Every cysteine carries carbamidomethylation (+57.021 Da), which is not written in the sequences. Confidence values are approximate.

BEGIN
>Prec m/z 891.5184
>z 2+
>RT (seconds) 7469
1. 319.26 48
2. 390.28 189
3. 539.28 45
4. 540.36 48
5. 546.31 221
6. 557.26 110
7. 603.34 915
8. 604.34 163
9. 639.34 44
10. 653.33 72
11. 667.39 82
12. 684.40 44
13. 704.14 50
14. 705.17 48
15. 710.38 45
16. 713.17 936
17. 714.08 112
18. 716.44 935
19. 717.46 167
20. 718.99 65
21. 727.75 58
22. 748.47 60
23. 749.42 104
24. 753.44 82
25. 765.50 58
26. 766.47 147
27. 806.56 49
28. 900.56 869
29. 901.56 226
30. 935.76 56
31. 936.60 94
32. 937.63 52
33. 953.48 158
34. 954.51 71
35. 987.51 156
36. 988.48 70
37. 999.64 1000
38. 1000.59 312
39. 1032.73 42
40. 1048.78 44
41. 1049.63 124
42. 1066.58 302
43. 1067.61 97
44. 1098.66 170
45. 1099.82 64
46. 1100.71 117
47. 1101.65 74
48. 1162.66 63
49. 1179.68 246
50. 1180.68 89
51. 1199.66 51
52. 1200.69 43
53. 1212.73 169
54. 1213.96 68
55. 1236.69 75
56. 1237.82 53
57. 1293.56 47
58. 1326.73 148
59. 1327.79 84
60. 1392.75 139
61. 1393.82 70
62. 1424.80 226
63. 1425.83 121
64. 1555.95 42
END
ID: LITQNNVVAIIGGVASGR [confident, 99%]
Modifications: none; Molecular formula: C77H136N24O24; Theoretical neutral mass: 1781.0159 Da; Neutral mass: 1781.022 Da
Explained peaks:
y11 999.64
y8 716.44
y7 603.34
y10 900.56
y11 13C 1000.59
b10 1066.58
b11 1179.68
y10 13C 901.56
y6 546.31
y4 390.28
y12 1098.66
y13 1212.73
y8 13C 717.46
y7 13C 604.34
b9 953.48
y14 1326.73
b7-NH3 766.47
b14 1392.75
b10-NH3 1049.63
b10 13C 1067.61
b9-NH3 936.60
b11 13C 1180.68
y14 13C 1327.79
b6-NH3 667.39
b12 1236.69
b9 13C 954.51
b14 13C 1393.82
y15-H2O²⁺ 718.99
y12 13C 1099.82
b11-NH3 1162.66
b7-H2O 765.50
b12 13C 1237.82
b9-NH3 13C 937.63
y3 319.26
b6 684.40
y16 1555.95

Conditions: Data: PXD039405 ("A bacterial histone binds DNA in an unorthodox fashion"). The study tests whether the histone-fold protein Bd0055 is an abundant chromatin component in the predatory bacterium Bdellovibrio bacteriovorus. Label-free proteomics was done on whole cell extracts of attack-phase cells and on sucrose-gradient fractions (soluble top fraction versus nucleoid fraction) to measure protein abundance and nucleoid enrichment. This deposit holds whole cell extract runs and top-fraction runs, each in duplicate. Conditions of this sample: organism: Bdellovibrio bacteriovorus; material: cells; extract: sucrose gradient top fraction (soluble cytosolic proteins); method: LTQ Orbitrap Velos, CID, 120 min stepped gradient. The proteins underwent trypsin digestion. Fragmented by CID. Low-resolution MS/MS; allow 0.5 m/z on fragment masses.